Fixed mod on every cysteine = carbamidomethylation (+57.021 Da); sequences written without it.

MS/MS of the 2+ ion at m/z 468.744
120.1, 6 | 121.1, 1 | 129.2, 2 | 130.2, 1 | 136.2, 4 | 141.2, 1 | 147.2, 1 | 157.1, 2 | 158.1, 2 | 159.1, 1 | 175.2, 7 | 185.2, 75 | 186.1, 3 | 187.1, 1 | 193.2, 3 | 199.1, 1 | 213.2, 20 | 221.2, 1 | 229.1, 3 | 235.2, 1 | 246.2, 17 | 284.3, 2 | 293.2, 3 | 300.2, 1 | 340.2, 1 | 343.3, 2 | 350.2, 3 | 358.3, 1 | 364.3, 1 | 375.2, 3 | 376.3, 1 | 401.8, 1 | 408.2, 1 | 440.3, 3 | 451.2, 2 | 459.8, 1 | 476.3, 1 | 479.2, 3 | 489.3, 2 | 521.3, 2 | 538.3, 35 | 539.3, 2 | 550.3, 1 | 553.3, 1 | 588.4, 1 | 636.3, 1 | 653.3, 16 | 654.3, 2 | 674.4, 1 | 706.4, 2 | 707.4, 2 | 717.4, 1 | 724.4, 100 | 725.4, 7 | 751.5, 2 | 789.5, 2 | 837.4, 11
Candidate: VIADYEAR, 0.99
Mods: none
Molecular formula: C41H65N11O14
Theoretical neutral mass: 935.4712 Da
Intensity explained: 81%
Backbone bonds with an ion: 7 of 7
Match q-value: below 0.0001
Precursor neutral mass: 935.473 Da
Order not shown by the fragments: none
What each peak is:
175.2,y1
246.2,y2
375.2,y3
538.3,y4
653.3,y5
724.4,y6
837.4,y7
213.2,b2
157.1,y1-H2O
229.1,y2-NH3
185.2,a2
136.2,immonium Y
539.3,y4 iso1
654.3,y5 iso1
725.4,y6 iso1

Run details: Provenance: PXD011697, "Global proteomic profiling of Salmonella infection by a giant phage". Species: Salmonella phage SPN3US. Conditions of this sample: material: cells; medium: M9CA medium with glucose. Protein digestion was performed with trypsin. Which instrument? Orbitrap Fusion Lumos. Fragments were measured at unit resolution, so match them within 0.5 m/z.